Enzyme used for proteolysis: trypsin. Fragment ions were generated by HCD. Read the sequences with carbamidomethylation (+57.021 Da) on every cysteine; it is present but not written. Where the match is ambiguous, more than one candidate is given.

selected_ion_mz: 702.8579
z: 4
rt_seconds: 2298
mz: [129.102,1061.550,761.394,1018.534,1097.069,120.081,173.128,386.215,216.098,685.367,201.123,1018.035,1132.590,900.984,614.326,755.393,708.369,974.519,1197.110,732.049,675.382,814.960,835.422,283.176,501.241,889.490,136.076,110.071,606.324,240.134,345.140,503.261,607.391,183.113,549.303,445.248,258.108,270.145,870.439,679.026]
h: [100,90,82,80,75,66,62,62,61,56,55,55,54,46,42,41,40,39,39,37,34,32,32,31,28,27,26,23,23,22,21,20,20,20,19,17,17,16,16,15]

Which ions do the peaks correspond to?
120.08 → immonium F
173.13 → a2
183.11 → b2-H2O
201.12 → b2
216.10 → SQ internal
258.11 → QE internal
270.15 → b3-H2O
345.14 → SQE internal
386.22 → y3
445.25 → y7^2
501.24 → y4
614.33 → y5
679.03 → y17^3
755.39 → y20^3
761.39 → y6
814.96 → y13^2
889.49 → y7
900.98 → y15^2
974.52 → y16^2
1018.04 → y17^2
1018.53 → y8
1061.55 → y18^2
1097.07 → y19^2
1132.59 → y20^2
1197.11 → y21^2

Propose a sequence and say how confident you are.
1. LSSQEAASSFGDDRLLIEKFIDNPR (confident)

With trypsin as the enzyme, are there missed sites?
Count: 2. Location: after R14 and K19.

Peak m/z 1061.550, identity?
At m/z 1061.550: y18^2, corresponding to the last 18 residues (SSFGDDRLLIEKFIDNPR), charge 2+.

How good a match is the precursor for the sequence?
The theoretical m/z is 702.8595, which gives an error of -2.3 ppm.